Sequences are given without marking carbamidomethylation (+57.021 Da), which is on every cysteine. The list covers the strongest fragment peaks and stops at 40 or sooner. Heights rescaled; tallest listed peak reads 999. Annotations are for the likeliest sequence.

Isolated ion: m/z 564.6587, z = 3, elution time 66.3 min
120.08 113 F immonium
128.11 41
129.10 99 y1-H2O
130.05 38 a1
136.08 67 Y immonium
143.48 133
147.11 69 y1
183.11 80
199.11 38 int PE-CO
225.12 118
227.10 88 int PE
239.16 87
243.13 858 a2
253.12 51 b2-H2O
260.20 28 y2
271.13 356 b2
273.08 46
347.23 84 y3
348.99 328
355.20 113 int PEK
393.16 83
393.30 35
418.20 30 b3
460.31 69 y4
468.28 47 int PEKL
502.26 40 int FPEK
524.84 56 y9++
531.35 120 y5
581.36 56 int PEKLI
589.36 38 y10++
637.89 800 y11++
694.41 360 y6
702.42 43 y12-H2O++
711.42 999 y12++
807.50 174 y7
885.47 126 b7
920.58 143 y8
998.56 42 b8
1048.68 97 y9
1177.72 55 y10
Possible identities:
  [Acetyl]-DIFPEKLIYALSIK, probability 75%
Precursor neutral mass: 1690.954 Da

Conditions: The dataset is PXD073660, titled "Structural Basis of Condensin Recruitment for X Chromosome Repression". The sample was taken from Caenorhabditis elegans. Sample conditions: treatment: BS3 cross-linking; dose: 0.5 mM BS3; extract: in-gel trypsin digest of cross-linked bands. Proteolysis was carried out with trypsin. Mass spectrometer used: Orbitrap Ascend.